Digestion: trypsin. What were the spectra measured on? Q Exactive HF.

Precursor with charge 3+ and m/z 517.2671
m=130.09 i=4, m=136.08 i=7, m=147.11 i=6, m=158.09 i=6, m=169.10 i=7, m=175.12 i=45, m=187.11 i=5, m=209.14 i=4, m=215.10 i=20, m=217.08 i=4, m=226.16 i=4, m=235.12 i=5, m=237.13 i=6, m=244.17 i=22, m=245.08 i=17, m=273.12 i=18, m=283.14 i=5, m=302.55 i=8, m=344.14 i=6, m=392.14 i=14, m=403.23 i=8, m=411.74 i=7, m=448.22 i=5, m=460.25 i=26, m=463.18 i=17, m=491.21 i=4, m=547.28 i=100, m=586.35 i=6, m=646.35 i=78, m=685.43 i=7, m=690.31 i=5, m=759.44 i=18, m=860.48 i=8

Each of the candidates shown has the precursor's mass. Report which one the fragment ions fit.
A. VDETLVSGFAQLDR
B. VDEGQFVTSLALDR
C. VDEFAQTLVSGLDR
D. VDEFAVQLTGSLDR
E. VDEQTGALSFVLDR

C = VDEFAQTLVSGLDR.

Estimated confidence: 99%
Assigned peaks:
y1-NH3	158.09
y1	175.12
a2	187.11
b2	215.10
internal DE-CO	217.08
internal DE	245.08
y2-NH3	273.12
b3	344.14
internal DEF	392.14
y3	403.23
internal FAQT	448.22
y4	460.25
internal DEFA	463.18
b4	491.21
y5	547.28
y6	646.35
b6	690.31
y7	759.44
y8	860.48